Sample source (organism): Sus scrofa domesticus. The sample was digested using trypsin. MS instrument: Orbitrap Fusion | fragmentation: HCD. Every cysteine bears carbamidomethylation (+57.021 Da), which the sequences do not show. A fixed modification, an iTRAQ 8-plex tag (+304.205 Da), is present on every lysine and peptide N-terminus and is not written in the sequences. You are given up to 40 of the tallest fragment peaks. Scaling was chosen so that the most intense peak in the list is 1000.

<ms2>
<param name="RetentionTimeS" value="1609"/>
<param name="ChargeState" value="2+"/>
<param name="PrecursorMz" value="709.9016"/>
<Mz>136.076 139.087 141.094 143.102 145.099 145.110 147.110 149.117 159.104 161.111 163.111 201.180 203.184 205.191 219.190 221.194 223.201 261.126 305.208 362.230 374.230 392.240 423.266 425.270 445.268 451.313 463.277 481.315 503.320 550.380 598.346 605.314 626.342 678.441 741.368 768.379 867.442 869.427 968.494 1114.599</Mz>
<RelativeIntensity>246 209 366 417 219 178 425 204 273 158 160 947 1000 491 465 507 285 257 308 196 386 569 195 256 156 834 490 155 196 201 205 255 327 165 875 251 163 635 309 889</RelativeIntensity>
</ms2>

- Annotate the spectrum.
  451.313: y1 +K | 550.380: y2 +V | 678.441: y3 +Q | 392.240: b1 +S | 463.277: b2 +A | 626.342: b3 +Y | 741.368: b4 +D | 869.427: b5 +Q | 968.494: b6 +V | 445.268: b2-H2O | 598.346: a3 | 136.076: Y immonium

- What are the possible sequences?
  #1 SAYDQVK, probability 0.99